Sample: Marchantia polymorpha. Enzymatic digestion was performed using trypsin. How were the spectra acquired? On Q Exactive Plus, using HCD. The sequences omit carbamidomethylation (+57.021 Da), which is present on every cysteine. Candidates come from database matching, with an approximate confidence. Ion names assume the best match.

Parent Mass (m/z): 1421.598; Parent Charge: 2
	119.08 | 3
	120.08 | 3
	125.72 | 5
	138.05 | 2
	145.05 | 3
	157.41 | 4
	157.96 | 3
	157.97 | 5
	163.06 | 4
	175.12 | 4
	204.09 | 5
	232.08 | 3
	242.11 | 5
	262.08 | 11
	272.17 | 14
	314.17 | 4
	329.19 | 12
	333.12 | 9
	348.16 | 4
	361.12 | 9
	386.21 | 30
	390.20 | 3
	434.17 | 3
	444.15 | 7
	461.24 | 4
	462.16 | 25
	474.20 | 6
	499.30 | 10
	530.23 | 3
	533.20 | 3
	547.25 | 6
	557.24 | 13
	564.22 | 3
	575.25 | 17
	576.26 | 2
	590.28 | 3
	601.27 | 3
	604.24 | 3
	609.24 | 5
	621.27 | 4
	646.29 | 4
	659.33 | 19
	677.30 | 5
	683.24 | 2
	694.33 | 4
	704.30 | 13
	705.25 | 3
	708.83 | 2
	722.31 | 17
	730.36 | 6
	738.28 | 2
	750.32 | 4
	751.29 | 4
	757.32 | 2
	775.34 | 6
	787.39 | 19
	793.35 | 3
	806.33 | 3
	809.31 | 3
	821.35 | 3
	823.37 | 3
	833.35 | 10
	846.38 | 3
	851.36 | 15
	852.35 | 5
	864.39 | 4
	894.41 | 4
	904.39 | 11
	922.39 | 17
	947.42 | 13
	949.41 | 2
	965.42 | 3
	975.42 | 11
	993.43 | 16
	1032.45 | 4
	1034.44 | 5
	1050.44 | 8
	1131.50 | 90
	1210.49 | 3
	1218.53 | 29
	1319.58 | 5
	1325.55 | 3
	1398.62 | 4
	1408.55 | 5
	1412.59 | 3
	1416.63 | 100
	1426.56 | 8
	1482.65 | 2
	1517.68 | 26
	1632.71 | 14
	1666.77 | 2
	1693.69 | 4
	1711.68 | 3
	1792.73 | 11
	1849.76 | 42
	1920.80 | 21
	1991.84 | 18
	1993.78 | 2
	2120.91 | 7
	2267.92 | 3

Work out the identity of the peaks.
175.12 = y1 +R, 272.17 = y2 +P, 329.19 = y3 +G, 386.21 = y4 +G, 499.30 = y5 +L, 659.33 = y6 +C, 730.36 = y7 +A, 787.39 = y8 +G, 947.42 = y9 +C, 1034.44 = y10 +S, 1131.50 = y11 +P, 1218.53 = y12 +S, 1319.58 = y13 +T, 1416.63 = y14 +P, 708.83 = y14++, 1517.68 = y15 +T, 1632.71 = y16 +D, 1792.73 = y17 +C, 1849.76 = y18 +G, 1920.80 = y19 +A, 1991.84 = y20 +A, 2267.92 = y22 +FE, 262.08 = b2 +TC, 333.12 = b3 +A, 462.16 = b4 +E, 575.25 = b5 +L, 722.31 = b6 +F, 851.36 = b7 +E, 922.39 = b8 +A, 993.43 = b9 +A, 1050.44 = b10 +G, 1210.49 = b11 +C, 1426.56 = b13 +DT, 1711.68 = b16 +PTS, 1398.62 = y14-H2O, 444.15 = b4-H2O, 557.24 = b5-H2O, 704.30 = b6-H2O, 833.35 = b7-H2O, 904.39 = b8-H2O, 975.42 = b9-H2O, 1032.45 = b10-H2O, 1408.55 = b13-H2O, 1693.69 = b16-H2O, 547.25 = a5, 823.37 = a7, 1412.59 = precursor-H2O++, 232.08 = int. CA, 314.17 = int. AEL, 348.16 = int. FEA, 361.12 = int. CAE, 390.20 = int. ELF, 474.20 = int. CAEL, 120.08 = immonium F

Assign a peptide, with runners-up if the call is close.
TCAELFEAAGCDTPTSPSCGACLGGPR
Conf.: 0.99

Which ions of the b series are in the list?
b2, b3, b4, b5, b6, b7, b8, b9, b10, b11, b13 and b16.